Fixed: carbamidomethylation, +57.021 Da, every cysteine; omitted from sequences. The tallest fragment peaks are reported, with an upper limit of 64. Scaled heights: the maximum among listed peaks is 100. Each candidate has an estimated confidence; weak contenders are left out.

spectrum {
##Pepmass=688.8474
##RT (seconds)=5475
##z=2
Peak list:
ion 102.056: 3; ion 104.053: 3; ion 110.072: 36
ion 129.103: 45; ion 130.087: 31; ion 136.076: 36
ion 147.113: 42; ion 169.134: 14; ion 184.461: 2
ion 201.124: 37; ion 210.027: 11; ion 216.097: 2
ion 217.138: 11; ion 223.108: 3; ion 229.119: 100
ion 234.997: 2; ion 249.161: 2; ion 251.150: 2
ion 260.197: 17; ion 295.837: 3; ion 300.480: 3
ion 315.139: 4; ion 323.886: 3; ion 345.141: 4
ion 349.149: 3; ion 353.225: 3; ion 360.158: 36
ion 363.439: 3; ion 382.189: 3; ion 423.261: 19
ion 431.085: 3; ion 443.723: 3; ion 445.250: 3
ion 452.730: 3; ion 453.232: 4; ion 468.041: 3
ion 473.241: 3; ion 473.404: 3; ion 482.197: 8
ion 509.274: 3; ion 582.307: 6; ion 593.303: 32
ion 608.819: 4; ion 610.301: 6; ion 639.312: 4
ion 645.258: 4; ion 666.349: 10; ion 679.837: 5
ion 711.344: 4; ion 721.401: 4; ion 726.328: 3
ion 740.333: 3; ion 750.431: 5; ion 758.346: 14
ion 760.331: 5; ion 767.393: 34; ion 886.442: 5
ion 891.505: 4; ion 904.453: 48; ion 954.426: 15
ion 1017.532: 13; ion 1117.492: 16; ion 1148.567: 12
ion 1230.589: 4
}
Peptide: VEMIHTQDYIK (confidence 0.99)
Elemental formula: C61H97N15O19S
Calculated monoisotopic mass: 1375.6806 Da
Precursor error: -0.2 ppm
Bond coverage: 9 of 10
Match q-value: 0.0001
Taxon: Helicobacter pylori
Observed mass: 1375.680 Da
Order taken from the database: Q7-D8
What each peak is:
m/z 102.06: imm. E
m/z 104.05: imm. M
m/z 110.07: imm. H
m/z 129.10: y_1-H2O
m/z 130.09: y_1-NH3
m/z 136.08: imm. Y
m/z 147.11: y_1
m/z 201.12: a_2
m/z 229.12: b_2
m/z 251.15: int(IH)
m/z 260.20: y_2
m/z 345.14: int(TQD)
m/z 360.16: b_3
m/z 382.19: int(MIH)
m/z 423.26: y_3
m/z 443.72: y_7-H2O²⁺
m/z 445.25: a_4
m/z 452.73: y_7²⁺
m/z 473.24: b_4
m/z 482.20: int(HTQD)
m/z 509.27: y_8²⁺
m/z 582.31: a_5
m/z 610.30: b_5
m/z 639.31: y_10²⁺
m/z 666.35: y_5
m/z 679.84: precursor-H2O²⁺
m/z 711.34: b_6
m/z 767.39: y_6
m/z 886.44: y_7-H2O
m/z 904.45: y_7
m/z 954.43: b_8
m/z 1017.53: y_8
m/z 1117.49: b_9
m/z 1148.57: y_9
m/z 1230.59: b_10

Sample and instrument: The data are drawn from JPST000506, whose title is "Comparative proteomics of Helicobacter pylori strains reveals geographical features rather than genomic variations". Proteolysis was carried out with trypsin.